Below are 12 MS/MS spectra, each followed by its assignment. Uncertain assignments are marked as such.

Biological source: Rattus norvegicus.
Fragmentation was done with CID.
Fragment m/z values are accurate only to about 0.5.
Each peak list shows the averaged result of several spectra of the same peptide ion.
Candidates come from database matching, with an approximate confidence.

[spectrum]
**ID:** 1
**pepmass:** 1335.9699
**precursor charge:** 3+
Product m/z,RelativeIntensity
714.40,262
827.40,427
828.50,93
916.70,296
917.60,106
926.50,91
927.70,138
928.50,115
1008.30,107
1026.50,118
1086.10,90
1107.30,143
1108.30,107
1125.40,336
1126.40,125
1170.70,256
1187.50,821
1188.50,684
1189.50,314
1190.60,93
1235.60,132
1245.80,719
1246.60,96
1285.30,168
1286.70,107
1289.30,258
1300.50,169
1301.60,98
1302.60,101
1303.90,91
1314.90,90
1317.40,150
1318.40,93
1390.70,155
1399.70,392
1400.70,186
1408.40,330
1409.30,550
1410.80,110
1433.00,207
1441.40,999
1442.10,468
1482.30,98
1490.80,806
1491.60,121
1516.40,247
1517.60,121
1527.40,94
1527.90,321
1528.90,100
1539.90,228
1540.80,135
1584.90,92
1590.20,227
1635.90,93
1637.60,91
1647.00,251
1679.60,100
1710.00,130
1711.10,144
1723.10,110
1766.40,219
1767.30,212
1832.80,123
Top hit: ISIENEQLVVGSC(cam)SPPSDSWEQDYDPFVLPLLEDK [fairly high, 90%]
Mods: carbamidomethylation on C13 | Bond coverage: 8 of 34
Matched peaks:
y6 714.40
y7 827.40
y7 iso1 828.50
y8 926.50
b9 1026.50
b10 1125.40
b10 iso1 1126.40
y10 1170.70
y21++ 1245.80
y22++ 1289.30
y25++ 1441.40
y26++ 1490.80
b28++ 1590.20
b29++ 1647.00

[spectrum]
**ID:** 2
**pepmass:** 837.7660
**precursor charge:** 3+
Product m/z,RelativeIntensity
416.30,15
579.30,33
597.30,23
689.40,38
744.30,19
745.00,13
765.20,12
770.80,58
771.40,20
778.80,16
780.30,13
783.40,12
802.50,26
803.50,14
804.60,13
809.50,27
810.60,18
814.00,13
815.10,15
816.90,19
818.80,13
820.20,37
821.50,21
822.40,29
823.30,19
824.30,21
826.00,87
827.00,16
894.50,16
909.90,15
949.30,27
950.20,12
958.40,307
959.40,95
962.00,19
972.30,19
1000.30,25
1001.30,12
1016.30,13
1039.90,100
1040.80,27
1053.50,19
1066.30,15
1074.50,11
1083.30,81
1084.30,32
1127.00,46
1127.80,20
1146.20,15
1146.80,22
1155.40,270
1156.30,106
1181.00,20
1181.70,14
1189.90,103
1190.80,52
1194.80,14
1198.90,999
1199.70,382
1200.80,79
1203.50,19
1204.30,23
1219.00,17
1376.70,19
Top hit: NMEIKVKDYISAKPLEMSSEAK [medium, 80%]; alternatively none of these [very low, 20%]
Matched peaks:
b14++ 809.50
y15-H2O++ 826.00
b8 958.40
b8 iso1 959.40
b18++ 1039.90
b19++ 1083.30
y21++ 1198.90

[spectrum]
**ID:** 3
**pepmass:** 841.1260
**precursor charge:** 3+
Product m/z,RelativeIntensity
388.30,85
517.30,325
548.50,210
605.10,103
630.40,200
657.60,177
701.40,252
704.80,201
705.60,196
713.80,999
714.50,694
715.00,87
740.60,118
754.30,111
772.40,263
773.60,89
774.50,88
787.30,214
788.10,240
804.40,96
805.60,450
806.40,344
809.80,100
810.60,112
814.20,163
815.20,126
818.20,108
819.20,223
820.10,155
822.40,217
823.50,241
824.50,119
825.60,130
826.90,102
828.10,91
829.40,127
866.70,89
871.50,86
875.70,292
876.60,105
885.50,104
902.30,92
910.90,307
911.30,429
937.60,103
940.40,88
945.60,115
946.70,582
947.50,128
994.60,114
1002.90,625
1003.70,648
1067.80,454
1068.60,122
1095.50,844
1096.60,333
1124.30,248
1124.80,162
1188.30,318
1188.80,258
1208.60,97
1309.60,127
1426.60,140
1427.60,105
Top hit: HIAYPTAWMNQLPLLAAIEIQK [high, 99%]
Mods: none | Bond coverage: 12 of 21
Matched peaks:
y3 388.30
y4 517.30
y10++ 548.50
y11++ 605.10
y5 630.40
b11++ 657.60
y6 701.40
b12-H2O++ 704.80
b12++ 713.80
b7 754.30
y7 772.40
y7 iso1 773.60
b14++ 819.20
b15++ or y15-H2O++ 875.70
y8 885.50
b16++ 911.30
b17-H2O++ 937.60
b8 940.40
b17++ 946.70
b18++ 1002.90
b19++ 1067.80
y10 1095.50
y10 iso1 1096.60
b20++ 1124.30
b21++ 1188.30
y11 1208.60
b12 1426.60
b12 iso1 1427.60

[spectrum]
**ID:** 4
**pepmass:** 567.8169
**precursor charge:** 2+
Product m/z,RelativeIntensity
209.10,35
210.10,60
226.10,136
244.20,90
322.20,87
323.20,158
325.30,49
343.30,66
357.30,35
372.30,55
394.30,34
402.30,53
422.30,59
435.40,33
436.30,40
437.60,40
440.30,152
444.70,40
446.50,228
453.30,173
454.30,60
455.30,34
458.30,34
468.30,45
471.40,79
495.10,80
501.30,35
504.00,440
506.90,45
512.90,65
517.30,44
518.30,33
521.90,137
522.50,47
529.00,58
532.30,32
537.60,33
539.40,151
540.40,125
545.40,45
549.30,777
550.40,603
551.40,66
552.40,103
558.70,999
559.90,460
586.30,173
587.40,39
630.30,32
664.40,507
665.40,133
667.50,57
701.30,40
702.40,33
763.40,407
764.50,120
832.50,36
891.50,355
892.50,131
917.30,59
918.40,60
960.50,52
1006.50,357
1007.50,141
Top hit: KDKVDFVQR [high, 99%]
Mods: none | Bond coverage: 8 of 8
Matched peaks:
b2-H2O 226.10
b2 244.20
b3 372.30
y3 402.30
y7++ 446.50
b4-H2O 453.30
b4 471.40
y8++ 504.00
y4-NH3 532.30
y4 549.30
p-H2O++ 558.70
b5 586.30
b5 iso1 587.40
y5 664.40
y5 iso1 665.40
y6 763.40
y6 iso1 764.50
b7 832.50
y7 891.50
y7 iso1 892.50
b8 960.50
y8 1006.50
y8 iso1 1007.50

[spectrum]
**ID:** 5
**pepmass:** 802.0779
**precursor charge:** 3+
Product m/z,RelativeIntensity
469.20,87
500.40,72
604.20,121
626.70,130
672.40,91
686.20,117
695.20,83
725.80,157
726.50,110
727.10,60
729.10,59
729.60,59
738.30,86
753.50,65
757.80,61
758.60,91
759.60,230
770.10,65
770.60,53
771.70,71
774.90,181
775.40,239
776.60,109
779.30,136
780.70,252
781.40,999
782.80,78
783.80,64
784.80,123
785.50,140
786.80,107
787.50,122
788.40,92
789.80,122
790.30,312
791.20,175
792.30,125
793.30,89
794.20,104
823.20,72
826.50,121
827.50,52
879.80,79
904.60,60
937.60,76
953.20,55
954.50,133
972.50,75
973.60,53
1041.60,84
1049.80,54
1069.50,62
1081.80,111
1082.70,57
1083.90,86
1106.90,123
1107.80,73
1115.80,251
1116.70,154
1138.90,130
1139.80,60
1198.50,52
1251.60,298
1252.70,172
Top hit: KNAM(ox)WLSTIHHDQPTKPLDR [high, 99%]
Mods: oxidation on M4 | Bond coverage: 13 of 19
Matched peaks:
y4 500.40
y10++ 604.20
y11++ 672.40
b12++ 725.80
y12++ 729.10
y19+++ 759.60
y13++ 779.30
b13++ 790.30
y14++ 823.20
y7 826.50
y7 iso1 827.50
y8-NH3 937.60
b16++ 953.20
y8 954.50
y16++ 972.50
y9 1069.50
y18++ 1081.80
b19++ 1115.80
y19++ 1138.90
b10 1198.50

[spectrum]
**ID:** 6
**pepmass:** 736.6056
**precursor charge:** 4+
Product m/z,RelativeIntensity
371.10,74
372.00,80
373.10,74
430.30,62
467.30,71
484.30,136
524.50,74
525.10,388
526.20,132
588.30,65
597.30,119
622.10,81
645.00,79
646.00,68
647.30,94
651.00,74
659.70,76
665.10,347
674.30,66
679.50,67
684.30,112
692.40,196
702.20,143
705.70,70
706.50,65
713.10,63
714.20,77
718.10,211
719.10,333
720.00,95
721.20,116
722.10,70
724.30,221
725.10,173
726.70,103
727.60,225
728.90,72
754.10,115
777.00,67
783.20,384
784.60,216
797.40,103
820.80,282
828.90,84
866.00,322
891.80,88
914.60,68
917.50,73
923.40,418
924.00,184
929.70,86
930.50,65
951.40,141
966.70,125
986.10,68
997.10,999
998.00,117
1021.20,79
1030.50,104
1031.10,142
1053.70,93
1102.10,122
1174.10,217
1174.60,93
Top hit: NGVNVISGPIFDYNYDGLRDTEDEIK [high, 99%]
Mods: none | Bond coverage: 11 of 25
Matched peaks:
b5 484.30
y10++ 588.30
b6 597.30
y16+++ 665.10
b7 684.30
b8-NH3 724.30
y12++ 727.60
y19+++ 754.10
y20+++ 783.20
y13++ 784.60
y21+++ 820.80
y14++ 866.00
y15++ 923.40
b10 951.40
y16++ 997.10
y17++ 1053.70
y18++ 1102.10
y20++ 1174.10

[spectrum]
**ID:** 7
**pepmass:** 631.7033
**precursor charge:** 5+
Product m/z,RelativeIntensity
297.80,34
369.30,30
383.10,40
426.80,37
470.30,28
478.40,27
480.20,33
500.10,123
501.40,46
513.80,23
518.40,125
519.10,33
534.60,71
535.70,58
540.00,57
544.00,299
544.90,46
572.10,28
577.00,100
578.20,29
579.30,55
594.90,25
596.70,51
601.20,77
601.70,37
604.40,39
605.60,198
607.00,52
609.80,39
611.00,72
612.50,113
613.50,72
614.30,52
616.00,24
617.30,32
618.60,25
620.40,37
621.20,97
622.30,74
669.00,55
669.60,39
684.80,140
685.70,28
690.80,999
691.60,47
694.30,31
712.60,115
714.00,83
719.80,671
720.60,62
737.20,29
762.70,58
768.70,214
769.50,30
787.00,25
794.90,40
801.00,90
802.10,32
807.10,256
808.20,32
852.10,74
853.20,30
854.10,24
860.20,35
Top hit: HNMPPC(cam)DFSPEKYQSLAYNHVLEIHK [fairly high, 90%]
Mods: carbamidomethylation on C6 | Bond coverage: 8 of 25
Matched peaks:
b3 383.10
b4 480.20
b8++ 500.10
b9++ 544.00
y10++ 612.50
y17+++ 690.80
y12++ 712.60
y18+++ 719.80
b6 737.20
y19+++ 768.70
y20+++ 807.10

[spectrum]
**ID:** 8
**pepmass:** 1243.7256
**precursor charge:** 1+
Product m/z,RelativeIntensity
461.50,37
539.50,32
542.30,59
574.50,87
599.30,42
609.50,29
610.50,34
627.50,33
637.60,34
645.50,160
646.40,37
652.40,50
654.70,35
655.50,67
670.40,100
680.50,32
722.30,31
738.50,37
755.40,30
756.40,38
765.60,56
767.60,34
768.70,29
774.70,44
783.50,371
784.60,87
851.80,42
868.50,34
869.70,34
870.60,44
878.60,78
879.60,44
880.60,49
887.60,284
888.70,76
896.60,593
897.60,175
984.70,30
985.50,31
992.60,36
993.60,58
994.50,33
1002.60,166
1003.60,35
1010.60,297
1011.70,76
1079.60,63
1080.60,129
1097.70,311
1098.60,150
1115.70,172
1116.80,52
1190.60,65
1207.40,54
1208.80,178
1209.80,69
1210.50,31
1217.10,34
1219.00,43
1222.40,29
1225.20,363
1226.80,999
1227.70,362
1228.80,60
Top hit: LKDLEALLNSK [high, 99%]
Mods: none | Bond coverage: 8 of 10
Matched peaks:
y5 574.50
y6 645.50
y6 iso1 646.40
b6 670.40
b7 783.50
b7 iso1 784.60
b8-H2O 878.60
b8-H2O iso1 879.60
y8 887.60
y8 iso1 888.70
b8 896.60
b8 iso1 897.60
y9 1002.60
y9 iso1 1003.60
b9 1010.60
b9 iso1 1011.70
b10 1097.70
b10 iso1 1098.60
p-NH3 1226.80

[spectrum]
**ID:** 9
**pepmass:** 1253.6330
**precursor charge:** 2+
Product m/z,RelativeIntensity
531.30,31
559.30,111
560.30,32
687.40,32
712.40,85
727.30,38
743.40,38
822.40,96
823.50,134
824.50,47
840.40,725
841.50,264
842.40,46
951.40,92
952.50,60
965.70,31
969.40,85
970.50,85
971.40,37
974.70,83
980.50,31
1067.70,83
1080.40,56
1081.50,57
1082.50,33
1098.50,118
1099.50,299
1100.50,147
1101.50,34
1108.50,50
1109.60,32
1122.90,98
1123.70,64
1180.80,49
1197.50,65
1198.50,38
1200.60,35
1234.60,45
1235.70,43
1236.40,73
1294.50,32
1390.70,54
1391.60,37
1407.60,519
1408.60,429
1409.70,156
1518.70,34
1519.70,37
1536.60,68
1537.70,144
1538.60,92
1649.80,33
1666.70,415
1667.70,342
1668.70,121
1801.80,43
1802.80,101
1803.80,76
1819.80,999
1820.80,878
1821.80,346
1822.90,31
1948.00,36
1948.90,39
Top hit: MLQWKPWEPLVEEPPANQWK [high, 99%]
Mods: none | Bond coverage: 10 of 19
Matched peaks:
a4 531.30
b4 559.30
b4 iso1 560.30
b5 687.40
y6 743.40
y7-H2O 822.40
y7-NH3 823.50
y7-NH3 iso1 824.50
y7 840.40
y7 iso1 841.50
y8-H2O 951.40
y8 969.40
y16++ 974.70
y17++ 1067.70
y9-H2O 1080.40
y9 1098.50
b8 1099.50
b8 iso1 1100.50
y10 1197.50
y10 iso1 1198.50
y12 1407.60
y13-H2O 1518.70
y13 1536.60
b12 1537.70
b12 iso1 1538.60
b13-NH3 1649.80
b13 1666.70
b13 iso1 1667.70
y15-H2O 1801.80
y15-NH3 1802.80
y15-NH3 iso1 1803.80
y15 1819.80
y15 iso1 1820.80
y16 1948.00
y16 iso1 1948.90

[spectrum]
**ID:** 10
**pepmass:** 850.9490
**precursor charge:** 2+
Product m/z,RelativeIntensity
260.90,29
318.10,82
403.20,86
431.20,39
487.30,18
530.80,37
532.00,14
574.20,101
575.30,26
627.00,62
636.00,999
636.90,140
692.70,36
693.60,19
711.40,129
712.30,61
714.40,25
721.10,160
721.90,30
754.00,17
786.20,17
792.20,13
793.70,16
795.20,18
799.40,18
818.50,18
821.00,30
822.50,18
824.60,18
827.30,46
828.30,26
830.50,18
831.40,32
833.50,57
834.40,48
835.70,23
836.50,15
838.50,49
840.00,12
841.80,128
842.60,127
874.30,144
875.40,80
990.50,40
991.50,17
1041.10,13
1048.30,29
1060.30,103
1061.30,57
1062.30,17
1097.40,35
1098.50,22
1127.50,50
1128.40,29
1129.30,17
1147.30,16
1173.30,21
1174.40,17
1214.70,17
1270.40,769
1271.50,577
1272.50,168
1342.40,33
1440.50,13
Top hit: LFGIPLWYHSQSPR [high, 99%]
Mods: none | Bond coverage: 7 of 13
Matched peaks:
b3 318.10
a4 403.20
b4 431.20
y8++ 530.80
y5 574.20
y5 iso1 575.30
y10++ 636.00
y6 711.40
y6 iso1 712.30
y12++ 721.10
b7 827.30
b7 iso1 828.30
p-H2O++ 841.80
y7 874.30
y7 iso1 875.40
b8 990.50
b8 iso1 991.50
y8 1060.30
y8 iso1 1061.30
b9 1127.50
b9 iso1 1128.40
y10 1270.40
y10 iso1 1271.50

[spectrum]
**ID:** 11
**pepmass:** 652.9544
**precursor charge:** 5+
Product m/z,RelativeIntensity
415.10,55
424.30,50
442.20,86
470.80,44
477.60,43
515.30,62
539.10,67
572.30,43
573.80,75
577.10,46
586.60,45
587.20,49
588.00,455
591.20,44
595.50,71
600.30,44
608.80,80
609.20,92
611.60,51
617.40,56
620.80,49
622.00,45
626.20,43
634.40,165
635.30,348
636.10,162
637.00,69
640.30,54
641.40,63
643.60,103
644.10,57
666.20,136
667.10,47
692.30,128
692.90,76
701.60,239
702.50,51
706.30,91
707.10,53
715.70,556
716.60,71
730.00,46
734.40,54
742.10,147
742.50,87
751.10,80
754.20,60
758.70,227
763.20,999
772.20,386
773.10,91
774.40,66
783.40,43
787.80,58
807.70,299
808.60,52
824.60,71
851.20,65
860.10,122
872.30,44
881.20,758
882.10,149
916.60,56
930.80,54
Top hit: IVDLMKQLDEDTVFALVNYIFFKGKWK [fairly high, 90%]
Mods: none | Bond coverage: 8 of 26
Matched peaks:
b5 572.30
y14+++ 588.00
y9++ 608.80
y10++ 666.20
b12++ 701.60
y11++ 715.70
b13-H2O++ 742.10
y12++ 772.20
y13++ 807.70
b15++ 860.10
y14++ 881.20

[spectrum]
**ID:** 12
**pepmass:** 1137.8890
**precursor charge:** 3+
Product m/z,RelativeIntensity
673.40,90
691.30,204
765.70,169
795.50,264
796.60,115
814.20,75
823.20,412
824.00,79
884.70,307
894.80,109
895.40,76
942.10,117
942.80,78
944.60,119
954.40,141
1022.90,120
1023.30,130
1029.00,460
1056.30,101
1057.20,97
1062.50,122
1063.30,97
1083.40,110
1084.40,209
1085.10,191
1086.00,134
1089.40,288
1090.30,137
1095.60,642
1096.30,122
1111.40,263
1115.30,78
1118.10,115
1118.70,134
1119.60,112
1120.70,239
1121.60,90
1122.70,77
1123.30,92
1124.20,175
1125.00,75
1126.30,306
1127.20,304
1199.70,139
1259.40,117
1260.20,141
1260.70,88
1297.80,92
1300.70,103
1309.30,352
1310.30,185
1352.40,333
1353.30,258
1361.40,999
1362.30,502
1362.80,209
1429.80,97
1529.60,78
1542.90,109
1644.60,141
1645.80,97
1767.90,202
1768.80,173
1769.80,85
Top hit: LNTPQHPPEDREDDSGVGQSSSALVPRPSPNK [fairly high, 90%]
Mods: none | Bond coverage: 12 of 31
Matched peaks:
b6-H2O 673.40
b6 691.30
y7 795.50
y7 iso1 796.60
b14++ 823.20
y18++ 884.70
b16++ 894.80
y19++ 942.10
b17++ 944.60
y30+++ 1062.50
b31+++ 1089.40
b10-H2O 1111.40
b21++ 1124.20
y23++ 1199.70
b24++ 1259.40
b25++ 1309.30
y26++ 1361.40
y27++ 1429.80
b13 1529.60
b14 1644.60
y18 1767.90
y18 iso1 1768.80